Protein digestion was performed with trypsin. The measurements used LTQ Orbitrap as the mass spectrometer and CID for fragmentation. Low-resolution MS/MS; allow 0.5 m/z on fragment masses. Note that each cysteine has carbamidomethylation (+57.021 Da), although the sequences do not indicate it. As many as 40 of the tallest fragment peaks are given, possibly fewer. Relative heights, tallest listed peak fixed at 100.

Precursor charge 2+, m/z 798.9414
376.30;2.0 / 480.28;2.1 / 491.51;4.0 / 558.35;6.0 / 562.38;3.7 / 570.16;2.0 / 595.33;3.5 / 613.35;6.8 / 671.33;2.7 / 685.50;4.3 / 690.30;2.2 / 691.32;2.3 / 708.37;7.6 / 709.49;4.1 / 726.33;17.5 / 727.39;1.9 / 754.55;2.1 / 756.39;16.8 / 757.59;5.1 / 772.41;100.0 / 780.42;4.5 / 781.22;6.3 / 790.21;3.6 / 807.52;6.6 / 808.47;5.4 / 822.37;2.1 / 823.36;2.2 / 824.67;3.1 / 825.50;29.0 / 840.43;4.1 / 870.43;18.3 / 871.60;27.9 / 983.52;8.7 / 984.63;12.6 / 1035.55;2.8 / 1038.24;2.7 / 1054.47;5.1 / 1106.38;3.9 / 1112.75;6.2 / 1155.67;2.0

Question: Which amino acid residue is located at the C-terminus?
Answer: Arginine, R.

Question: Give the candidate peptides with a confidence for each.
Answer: GVVTQQLVPLADGSGR 99%

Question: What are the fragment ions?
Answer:
772.41	y(8)
825.50	b(8)
871.60	y(9)
726.33	b(7)
984.63	y(10)
708.37	b(7)-18
613.35	b(6)
807.52	b(8)-18
1112.75	y(11)
562.38	y(6)
595.33	b(6)-18
1035.55	b(10)
754.55	y(8)-18
376.30	y(4)
727.39	b(7) 13C

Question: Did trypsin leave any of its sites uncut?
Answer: Zero missed sites.

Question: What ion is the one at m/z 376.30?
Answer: m/z 376.30 represents y(4), namely the last 4 residues (GSGR), charge 1+.

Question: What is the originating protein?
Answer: Type IV pilus twitching motility protein PilT (LNN31_01015, A0ABY6HEX6, Acetobacterium wieringae), residues 261 to 276; it is shared, with other genes numbering 2.